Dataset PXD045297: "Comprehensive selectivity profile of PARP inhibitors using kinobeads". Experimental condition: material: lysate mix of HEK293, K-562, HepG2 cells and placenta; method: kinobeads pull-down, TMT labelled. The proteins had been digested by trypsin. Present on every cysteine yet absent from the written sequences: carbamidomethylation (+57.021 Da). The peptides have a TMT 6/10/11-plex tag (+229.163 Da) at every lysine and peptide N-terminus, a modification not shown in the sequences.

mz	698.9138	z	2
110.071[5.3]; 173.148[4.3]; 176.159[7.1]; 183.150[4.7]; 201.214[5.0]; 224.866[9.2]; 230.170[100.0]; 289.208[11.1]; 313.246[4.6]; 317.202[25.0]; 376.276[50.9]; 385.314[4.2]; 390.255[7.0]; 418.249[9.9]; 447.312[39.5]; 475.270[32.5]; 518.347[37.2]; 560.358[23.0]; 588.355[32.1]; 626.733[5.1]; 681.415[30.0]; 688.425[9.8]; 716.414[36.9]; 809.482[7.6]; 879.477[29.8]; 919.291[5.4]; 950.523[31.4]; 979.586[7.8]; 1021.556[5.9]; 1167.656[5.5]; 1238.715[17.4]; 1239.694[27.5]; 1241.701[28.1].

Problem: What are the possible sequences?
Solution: {"STGLQYAAK": "firm, 99%"}

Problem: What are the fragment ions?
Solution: 230.170: intact tag | 289.208: a1 | 317.202: b1 | 376.276: y1 | 390.255: a2 | 418.249: b2 | 447.312: y2 | 475.270: b3 | 518.347: y3 | 560.358: a4 | 588.355: b4 | 681.415: y4 | 716.414: b5 | 809.482: y5 | 879.477: b6 | 950.523: b7 | 979.586: y7 | 1021.556: b8

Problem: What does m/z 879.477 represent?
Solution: m/z 879.477 represents b6, namely the first 6 residues (STGLQY), charge 1+.

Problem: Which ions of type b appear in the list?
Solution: b1, b2, b3, b4, b5, b6, b7 and b8.

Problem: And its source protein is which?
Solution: Death-associated protein kinase 1 (DAPK1, P53355), residues 34 to 42.